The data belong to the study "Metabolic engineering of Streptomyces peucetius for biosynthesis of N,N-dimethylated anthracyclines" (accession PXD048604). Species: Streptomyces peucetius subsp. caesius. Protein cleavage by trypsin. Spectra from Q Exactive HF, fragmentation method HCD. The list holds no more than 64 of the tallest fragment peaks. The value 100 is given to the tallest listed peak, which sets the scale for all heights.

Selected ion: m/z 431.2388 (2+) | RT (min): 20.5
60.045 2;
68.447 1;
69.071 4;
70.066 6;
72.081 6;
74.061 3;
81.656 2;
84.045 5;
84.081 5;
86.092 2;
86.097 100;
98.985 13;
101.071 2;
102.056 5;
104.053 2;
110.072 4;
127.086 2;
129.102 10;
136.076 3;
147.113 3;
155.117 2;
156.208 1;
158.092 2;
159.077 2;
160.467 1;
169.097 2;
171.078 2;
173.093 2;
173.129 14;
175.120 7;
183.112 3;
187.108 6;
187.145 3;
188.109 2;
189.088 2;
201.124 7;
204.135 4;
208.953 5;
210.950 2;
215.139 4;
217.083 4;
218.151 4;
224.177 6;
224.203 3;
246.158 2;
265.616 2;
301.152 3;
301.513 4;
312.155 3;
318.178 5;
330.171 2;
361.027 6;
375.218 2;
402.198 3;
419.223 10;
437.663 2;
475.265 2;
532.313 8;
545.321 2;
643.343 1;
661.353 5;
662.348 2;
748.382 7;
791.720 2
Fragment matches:
147.113 y1 +K
204.135 y2 +G
318.178 y3 +N
419.223 y4 +T
532.313 y5 +L
661.353 y6 +E
748.382 y7 +S
201.124 b2 +IS
330.171 b3 +E
129.102 y1-H2O
187.108 y2-NH3
301.152 y3-NH3
402.198 y4-NH3
643.343 y6-H2O
183.112 b2-H2O
312.155 b3-H2O
173.129 a2
187.145 int. LT-CO
189.088 int. SE-CO
215.139 int. LT
217.083 int. SE
60.045 imm. S
74.061 imm. T
84.045 imm. E-H2O
84.081 imm. K-NH3
86.097 imm. L/I
102.056 imm. E
Proposed peptides:
#1 ISELTNGK [0.99]
Calculated monoisotopic mass: 860.4603 Da | Error: +3.1 ppm | Bond coverage: 7 of 7 | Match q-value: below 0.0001 | Order not shown by the fragments: none